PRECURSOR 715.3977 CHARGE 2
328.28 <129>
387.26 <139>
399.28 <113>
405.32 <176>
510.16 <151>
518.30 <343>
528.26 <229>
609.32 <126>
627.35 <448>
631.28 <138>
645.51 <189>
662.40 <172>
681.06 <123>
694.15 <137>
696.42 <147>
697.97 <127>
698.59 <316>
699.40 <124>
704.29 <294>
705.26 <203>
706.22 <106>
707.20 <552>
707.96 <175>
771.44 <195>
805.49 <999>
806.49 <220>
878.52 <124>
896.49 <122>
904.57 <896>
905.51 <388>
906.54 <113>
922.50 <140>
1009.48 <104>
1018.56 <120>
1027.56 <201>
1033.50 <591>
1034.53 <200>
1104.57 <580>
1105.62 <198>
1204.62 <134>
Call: LLGEITVEETGIR
Chance of being right: 90%
Chemical formula: C62H108N16O22; Calculated mass: 1428.7824 Da; Intensity explained: 28%; Bond coverage: 3 of 12; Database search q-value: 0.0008; Residues the ladder does not order: L1-I5, E8-R13
Interpreted peaks:
328.28 <129> <y_3-NH3>
387.26 <139> <n/a>
399.28 <113> <n/a>
405.32 <176> <n/a>
510.16 <151> <n/a>
518.30 <343> <n/a>
528.26 <229> <n/a>
609.32 <126> <b_6-H2O>
627.35 <448> <b_6>
631.28 <138> <n/a>
645.51 <189> <n/a>
662.40 <172> <n/a>
681.06 <123> <n/a>
694.15 <137> <n/a>
696.42 <147> <n/a>
697.97 <127> <n/a>
698.59 <316> <n/a>
699.40 <124> <n/a>
704.29 <294> <y_6>
705.26 <203> <n/a>
706.22 <106> <n/a>
707.20 <552> <prec-NH3++>
707.96 <175> <n/a>
771.44 <195> <n/a>
805.49 <999> <n/a>
806.49 <220> <n/a>
878.52 <124> <n/a>
896.49 <122> <n/a>
904.57 <896> <y_8>
905.51 <388> <y_8 iso1>
906.54 <113> <n/a>
922.50 <140> <n/a>
1009.48 <104> <n/a>
1018.56 <120> <n/a>
1027.56 <201> <n/a>
1033.50 <591> <n/a>
1034.53 <200> <n/a>
1104.57 <580> <n/a>
1105.62 <198> <n/a>
1204.62 <134> <n/a>

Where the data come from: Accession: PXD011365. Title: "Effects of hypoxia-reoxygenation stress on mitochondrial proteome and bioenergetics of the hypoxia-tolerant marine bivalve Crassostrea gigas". The origin of the sample is Magallana gigas. The sample: material: gill mitochondria; extract: phosphoprotein-enriched mitochondrial proteins. The digestion used trypsin. Fragment m/z values are accurate only to about 0.5.